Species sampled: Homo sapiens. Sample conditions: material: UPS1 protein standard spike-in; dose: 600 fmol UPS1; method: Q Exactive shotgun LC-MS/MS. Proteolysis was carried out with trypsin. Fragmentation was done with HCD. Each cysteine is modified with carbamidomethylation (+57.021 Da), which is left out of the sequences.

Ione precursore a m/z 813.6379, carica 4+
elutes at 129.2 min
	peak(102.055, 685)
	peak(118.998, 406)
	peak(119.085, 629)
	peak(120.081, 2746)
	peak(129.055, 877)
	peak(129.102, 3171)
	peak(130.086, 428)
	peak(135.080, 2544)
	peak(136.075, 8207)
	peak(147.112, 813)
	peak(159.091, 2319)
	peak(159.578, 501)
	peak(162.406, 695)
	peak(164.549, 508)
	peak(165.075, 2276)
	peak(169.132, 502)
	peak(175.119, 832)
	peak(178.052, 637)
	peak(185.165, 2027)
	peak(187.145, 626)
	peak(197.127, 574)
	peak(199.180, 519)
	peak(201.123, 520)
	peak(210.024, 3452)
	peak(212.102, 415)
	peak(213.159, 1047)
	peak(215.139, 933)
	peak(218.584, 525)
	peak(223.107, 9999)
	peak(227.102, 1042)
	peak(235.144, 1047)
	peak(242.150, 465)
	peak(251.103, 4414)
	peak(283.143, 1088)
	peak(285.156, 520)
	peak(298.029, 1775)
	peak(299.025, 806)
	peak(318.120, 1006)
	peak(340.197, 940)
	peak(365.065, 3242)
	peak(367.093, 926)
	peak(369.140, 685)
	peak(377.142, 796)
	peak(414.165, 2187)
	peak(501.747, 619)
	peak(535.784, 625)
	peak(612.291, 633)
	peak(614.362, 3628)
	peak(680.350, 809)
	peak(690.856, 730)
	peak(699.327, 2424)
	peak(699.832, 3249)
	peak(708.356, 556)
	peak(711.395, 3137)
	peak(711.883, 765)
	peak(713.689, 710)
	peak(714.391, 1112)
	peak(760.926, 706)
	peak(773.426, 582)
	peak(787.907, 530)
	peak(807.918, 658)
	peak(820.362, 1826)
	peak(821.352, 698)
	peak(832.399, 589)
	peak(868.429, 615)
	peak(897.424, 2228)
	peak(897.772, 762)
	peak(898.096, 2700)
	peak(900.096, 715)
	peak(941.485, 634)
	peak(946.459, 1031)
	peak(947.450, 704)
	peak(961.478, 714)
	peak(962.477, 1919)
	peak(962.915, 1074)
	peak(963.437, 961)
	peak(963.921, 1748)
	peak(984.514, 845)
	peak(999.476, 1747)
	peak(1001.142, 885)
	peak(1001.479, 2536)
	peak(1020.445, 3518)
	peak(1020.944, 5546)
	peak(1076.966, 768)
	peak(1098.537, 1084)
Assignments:
102.055,imm E
120.081,imm F
129.102,y1-H2O
130.086,y1-NH3
136.075,imm Y
147.112,y1
223.107,a2
251.103,b2
340.197,internal-PNK
414.165,b3
614.362,y5
820.362,y13++
868.429,b7-NH3
897.424,y23+++
946.459,y24+++
961.478,y8
962.477,y8 iso1
962.915,y16++
999.476,b8
1020.445,y17++
1020.944,y17++ iso1
1076.966,y18++
Suggested sequence: SYYFPVKNVIDGDLCEQFNSMEPNKQK at M+1
Reliability: probable
PTMs: only the fixed ones | Formula: C144H216N36O46S2 | Bond coverage: 11 of 26 | Source protein: Splicing factor 3B subunit 3 (SF3B3, Q15393) | Residues: 1165-1191 | Order taken from the database: S1-Y2, P5-N8, G12-L14, C15-N19, S20-E22, P23-Q26